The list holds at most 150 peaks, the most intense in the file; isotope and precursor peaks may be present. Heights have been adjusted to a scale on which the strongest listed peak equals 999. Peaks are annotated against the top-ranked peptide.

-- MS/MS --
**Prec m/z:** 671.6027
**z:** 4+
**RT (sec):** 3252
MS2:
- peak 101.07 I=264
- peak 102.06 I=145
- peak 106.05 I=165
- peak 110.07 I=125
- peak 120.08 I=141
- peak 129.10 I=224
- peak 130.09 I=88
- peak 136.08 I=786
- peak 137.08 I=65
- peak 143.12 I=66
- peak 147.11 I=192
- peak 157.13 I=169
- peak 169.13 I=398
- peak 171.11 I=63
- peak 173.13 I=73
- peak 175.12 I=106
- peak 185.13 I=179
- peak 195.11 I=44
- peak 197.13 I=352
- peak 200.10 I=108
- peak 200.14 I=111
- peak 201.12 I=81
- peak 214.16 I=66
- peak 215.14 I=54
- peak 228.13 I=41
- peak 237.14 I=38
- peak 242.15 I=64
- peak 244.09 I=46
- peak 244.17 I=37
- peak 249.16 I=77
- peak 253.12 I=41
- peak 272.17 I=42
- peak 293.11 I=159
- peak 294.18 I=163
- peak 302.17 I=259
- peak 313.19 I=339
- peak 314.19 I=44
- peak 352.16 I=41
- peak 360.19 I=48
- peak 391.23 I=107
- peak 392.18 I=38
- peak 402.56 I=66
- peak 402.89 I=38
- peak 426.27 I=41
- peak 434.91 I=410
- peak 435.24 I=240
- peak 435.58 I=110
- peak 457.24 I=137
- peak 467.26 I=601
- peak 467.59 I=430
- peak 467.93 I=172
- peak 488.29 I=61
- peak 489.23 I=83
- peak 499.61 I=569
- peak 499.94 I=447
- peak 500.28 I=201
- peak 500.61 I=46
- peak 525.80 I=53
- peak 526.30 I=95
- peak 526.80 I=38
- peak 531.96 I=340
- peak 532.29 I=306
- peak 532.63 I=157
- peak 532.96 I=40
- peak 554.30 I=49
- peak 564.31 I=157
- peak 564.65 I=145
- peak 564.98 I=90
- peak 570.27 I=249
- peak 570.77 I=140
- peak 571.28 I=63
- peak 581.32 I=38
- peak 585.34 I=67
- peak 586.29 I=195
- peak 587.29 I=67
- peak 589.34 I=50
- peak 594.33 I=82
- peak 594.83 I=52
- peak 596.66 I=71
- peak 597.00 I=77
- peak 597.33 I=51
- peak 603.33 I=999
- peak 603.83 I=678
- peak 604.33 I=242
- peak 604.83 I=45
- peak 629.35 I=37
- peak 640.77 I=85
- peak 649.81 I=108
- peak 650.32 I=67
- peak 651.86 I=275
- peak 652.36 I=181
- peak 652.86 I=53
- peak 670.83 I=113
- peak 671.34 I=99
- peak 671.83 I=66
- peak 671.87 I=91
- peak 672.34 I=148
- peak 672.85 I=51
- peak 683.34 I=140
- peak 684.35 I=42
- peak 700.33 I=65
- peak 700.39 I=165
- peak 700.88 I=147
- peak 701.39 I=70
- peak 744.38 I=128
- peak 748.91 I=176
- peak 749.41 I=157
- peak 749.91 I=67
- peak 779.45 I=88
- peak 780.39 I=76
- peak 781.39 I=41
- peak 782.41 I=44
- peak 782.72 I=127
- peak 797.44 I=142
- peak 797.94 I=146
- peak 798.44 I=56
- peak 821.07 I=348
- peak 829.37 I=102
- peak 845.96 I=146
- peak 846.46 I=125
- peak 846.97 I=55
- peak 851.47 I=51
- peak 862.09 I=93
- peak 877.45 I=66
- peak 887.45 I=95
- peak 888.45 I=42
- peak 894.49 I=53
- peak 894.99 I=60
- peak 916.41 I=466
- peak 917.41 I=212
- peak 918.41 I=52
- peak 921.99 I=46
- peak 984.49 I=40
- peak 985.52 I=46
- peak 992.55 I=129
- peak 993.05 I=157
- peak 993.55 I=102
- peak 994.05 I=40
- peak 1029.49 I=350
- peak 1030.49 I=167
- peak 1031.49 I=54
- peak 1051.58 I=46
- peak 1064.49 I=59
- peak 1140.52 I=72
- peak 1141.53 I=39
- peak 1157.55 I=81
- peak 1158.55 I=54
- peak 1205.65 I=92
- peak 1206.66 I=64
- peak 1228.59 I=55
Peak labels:
mz,ion
101.07,imm Q
102.06,imm E
197.13,y2-H2O
215.14,y2
294.18,y3-H2O
921.99,b17-NH3++
Best match: [Acetyl]-EALTREGPPPPPPPRPQPAPC[Carbamidomethyl]SPPV 0.60
Observed mass: 2682.382 Da

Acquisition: The material is from Homo sapiens. Conditions of this sample: material: bladder tissue; method: LC-MS/MS, Q Exactive HF. Ion dissociation was performed by HCD.